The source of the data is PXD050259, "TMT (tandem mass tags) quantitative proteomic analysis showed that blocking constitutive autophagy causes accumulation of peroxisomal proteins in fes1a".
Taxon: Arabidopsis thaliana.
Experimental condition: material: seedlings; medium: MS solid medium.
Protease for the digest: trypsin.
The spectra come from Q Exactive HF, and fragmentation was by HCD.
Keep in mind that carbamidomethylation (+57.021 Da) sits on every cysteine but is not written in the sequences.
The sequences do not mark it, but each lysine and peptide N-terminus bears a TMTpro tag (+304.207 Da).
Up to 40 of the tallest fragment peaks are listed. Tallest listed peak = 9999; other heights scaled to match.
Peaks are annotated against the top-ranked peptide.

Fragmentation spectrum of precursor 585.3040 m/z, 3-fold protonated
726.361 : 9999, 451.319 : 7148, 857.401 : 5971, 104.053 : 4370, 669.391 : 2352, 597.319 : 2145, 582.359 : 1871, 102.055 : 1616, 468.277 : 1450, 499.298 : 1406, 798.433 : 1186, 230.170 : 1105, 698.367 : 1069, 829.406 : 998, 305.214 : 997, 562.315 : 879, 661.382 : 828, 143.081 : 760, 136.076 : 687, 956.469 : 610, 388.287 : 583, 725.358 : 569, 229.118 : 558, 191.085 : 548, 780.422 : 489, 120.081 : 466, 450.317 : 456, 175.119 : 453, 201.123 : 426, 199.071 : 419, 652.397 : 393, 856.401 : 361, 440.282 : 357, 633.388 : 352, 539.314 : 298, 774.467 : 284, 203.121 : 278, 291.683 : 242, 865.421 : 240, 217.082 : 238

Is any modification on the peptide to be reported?
The answer is no.

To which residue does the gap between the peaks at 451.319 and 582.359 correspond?
Between the peaks lies a gap of 131.040, matching methionine (M), for which the residue mass is 131.040.

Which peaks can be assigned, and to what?
451.319: y1 +K, 582.359: y2 +M, 291.683: y2^2, 669.391: y3 +S, 798.433: y4 +E, 468.277: b1 +Y, 597.319: b2 +E, 726.361: b3 +E, 857.401: b4 +M, 956.469: b5 +V, 780.422: y4-18, 440.282: a1, 698.367: a3, 829.406: a4, 199.071: ES-18 internal, 201.123: VE-28 internal, 217.082: ES internal, 229.118: VE internal, 102.055: E immonium, 104.053: M immonium, 136.076: Y immonium, 305.214: cleaved tag

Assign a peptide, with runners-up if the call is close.
YEEMVESMK, almost certain, 99%
Apparently also in the isolation window: EAGVILSYDPNLR/3 at m/z 584.33, with 175.119: y1, 499.298: y4, 562.315: b3, 661.382: b4, 774.467: b5